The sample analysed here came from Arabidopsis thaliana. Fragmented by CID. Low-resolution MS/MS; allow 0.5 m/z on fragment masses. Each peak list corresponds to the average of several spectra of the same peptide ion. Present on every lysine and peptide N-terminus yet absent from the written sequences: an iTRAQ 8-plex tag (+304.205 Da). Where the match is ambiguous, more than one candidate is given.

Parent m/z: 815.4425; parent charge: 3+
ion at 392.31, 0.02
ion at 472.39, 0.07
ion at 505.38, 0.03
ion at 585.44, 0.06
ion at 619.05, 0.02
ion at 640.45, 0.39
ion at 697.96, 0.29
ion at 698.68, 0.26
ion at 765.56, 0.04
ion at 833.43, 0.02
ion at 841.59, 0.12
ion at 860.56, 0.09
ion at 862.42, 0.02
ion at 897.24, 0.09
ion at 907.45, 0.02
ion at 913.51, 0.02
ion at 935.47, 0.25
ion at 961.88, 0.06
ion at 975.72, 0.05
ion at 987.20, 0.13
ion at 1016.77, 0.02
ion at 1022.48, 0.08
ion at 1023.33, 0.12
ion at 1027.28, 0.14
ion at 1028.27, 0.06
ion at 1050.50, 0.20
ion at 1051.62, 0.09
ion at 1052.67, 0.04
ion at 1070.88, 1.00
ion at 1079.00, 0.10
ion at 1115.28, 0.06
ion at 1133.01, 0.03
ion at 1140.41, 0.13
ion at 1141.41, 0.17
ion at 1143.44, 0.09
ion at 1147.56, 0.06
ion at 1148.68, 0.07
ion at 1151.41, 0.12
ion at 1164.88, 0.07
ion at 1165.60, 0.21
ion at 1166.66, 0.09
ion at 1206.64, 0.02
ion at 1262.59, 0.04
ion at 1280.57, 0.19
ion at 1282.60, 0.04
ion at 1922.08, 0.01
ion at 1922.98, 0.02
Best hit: SLEEGDDDDKFLALLR, probability 0.99
Modifications: only the fixed ones
Molecular formula: C93[13C]14H174N26[15N]2O36
Theoretical neutral mass: 2443.3056 Da
Cleavages seen: 10 of 15
Source protein: Annexin D1 (ANN1, Q9SYT0)
Marked peaks: b1+ at 392.31; y4+ at 472.39; b2+ at 505.38; y5+ at 585.44; y8++ at 640.45; y9++ at 697.96; y12++ at 841.59; y13-H2O++ at 897.24; b6+ at 935.47; b12++ at 987.20; b13++ or a7+ at 1022.48; y15++ at 1027.28; b7+ at 1050.50; b7+ isotope at 1051.62; b14-NH3++ at 1070.88; b14++ at 1079.00; b8-H2O+ at 1147.56; y7+ at 1164.88; b8+ at 1165.60; b8+ isotope at 1166.66; b9-H2O+ at 1262.59; b9+ at 1280.57; y14-NH3+ at 1922.98